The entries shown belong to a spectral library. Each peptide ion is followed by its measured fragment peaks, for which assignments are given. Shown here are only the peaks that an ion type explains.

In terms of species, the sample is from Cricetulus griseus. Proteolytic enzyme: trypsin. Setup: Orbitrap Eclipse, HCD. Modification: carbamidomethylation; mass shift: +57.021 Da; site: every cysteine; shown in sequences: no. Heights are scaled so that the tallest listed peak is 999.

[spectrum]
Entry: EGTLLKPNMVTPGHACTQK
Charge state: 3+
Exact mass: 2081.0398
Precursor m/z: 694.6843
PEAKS
173.126|85 "internal VT-CO"
201.121|99 "internal VT"
212.102|78 "internal PN"
270.105|93 "b3-H2O"
288.116|96 "b3"
372.677|148 "y6^2+"
383.189|170 "b4-H2O"
401.193|93 "y7^2+"
440.703|84 "y8-H2O^2+"
442.210|66 "internal PNMV"
449.713|670 "y8^2+"
486.287|69 "a5"
496.269|115 "b5-H2O"
500.237|172 "y9^2+"
514.280|79 "b5"
536.241|73 "y4"
607.289|123 "y5"
689.016|127 "p-NH3^3+"
720.832|208 "y13^2+"
744.332|101 "y6"
784.883|149 "y14^2+"
801.367|189 "y7"
841.414|68 "y15^2+"
880.401|65 "y8-H2O"
898.416|999 "y8"
966.490|104 "b9-H2O"
984.516|275 "b9"
999.463|304 "y9"
1098.522|64 "y10"
1166.602|76 "b11-H2O"
Probability correct: 0.99

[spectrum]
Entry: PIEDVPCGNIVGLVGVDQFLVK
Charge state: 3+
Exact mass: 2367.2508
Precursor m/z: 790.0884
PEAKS
171.114|94 "internal GL"
183.149|111 "a2"
213.161|78 "internal IV"
246.180|107 "y2"
270.182|100 "internal IVG"
359.267|90 "y3"
429.156|226 "internal PCGN"
455.211|190 "b4"
542.238|121 "internal PCGNI"
554.281|431 "b5"
749.420|175 "y6"
848.490|135 "y7"
905.509|999 "y8"
982.424|397 "b9"
1004.572|383 "y9"
1095.507|254 "b10"
1174.679|453 "y11"
1251.614|286 "b12"
1273.743|185 "y12"
Probability correct: 0.99

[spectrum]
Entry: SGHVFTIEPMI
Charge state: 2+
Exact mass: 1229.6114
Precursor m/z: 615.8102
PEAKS
132.102|211 "y1"
263.142|544 "y2"
282.118|346 "b3"
360.195|999 "y3"
381.188|478 "b4"
471.227|369 "y4-H2O"
528.256|299 "b5"
611.291|204 "b6-H2O"
629.305|556 "b6"
724.379|505 "b7-H2O"
853.417|250 "b8-H2O"
Probability correct: 0.99

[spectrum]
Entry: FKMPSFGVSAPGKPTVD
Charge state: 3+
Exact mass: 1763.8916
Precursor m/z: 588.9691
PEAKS
159.076|54 "internal SA"
186.124|52 "internal GK"
276.170|95 "b2"
283.176|357 "internal PGK"
298.176|47 "internal PTV"
357.194|673 "y7^2+"
389.186|72 "b7-H2O^2+"
407.210|82 "b3"
431.213|278 "y4"
481.275|47 "internal PGKPT"
482.244|61 "b9-H2O^2+"
488.246|81 "internal PSFGV"
559.304|47 "y5"
580.345|199 "internal PGKPTV"
616.334|125 "y6"
713.380|999 "y7"
795.386|224 "b7"
871.450|116 "y9"
894.452|76 "b8"
963.479|82 "b9-H2O"
981.484|53 "b9"
1052.520|60 "b10"
Probability correct: 0.99

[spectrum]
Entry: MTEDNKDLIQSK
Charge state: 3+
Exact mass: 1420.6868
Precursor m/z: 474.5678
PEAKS
173.092|77 "y3-NH3^2+"
203.103|372 "internal TE-CO"
205.101|260 "a2"
213.086|70 "internal TE-H2O"
231.097|127 "internal TE"
233.096|170 "b2"
234.145|361 "y2"
344.192|89 "y3-H2O"
345.176|129 "y3-NH3"
346.123|104 "internal TED"
362.202|166 "y3"
530.784|241 "y9^2+"
586.298|289 "y10-H2O^2+"
588.372|270 "y5"
595.306|458 "y10^2+"
636.828|84 "y11-H2O^2+"
637.320|167 "y11-NH3^2+"
645.827|999 "y11^2+"
703.403|289 "y6"
831.492|136 "y7"
1060.561|162 "y9"
Probability correct: 0.99